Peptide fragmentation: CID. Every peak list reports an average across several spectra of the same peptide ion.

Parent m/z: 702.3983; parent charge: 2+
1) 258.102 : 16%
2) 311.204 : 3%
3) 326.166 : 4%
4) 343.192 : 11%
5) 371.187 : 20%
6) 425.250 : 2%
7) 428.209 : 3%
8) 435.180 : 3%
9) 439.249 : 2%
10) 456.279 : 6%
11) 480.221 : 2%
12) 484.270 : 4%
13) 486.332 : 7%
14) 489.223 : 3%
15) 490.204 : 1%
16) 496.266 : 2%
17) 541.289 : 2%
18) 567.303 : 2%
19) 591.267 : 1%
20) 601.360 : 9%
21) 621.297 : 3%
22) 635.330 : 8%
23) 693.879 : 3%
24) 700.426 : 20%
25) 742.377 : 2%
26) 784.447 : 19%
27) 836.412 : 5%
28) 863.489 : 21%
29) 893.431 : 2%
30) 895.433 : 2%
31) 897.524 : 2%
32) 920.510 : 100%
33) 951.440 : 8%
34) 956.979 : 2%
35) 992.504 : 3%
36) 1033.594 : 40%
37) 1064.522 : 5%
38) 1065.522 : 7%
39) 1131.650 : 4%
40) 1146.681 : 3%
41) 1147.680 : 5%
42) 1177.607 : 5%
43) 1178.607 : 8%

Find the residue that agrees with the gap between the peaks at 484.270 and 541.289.
Gap of 57.019 observed, consistent with residue mass 57.021 for glycine (G).

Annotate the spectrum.
486.33  y4+
601.36  y5+ +D
700.43  y6+ +V
863.49  y7+ +Y
920.51  y8+ +G
1033.59  y9+ +I
1146.68  y10+ +L
258.10  b3+ +GAE
371.19  b4+ +L
484.27  b5+ +I
541.29  b6+ +G
343.19  a4+
456.28  a5+
693.88  precursor-NH3++
435.18  GYVD internal

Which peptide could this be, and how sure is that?
* GAELIGYVDVLVR | 0.99

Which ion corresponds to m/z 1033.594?
At m/z 1033.594: y9+, corresponding to the last 9 residues (IGYVDVLVR), charge 1+.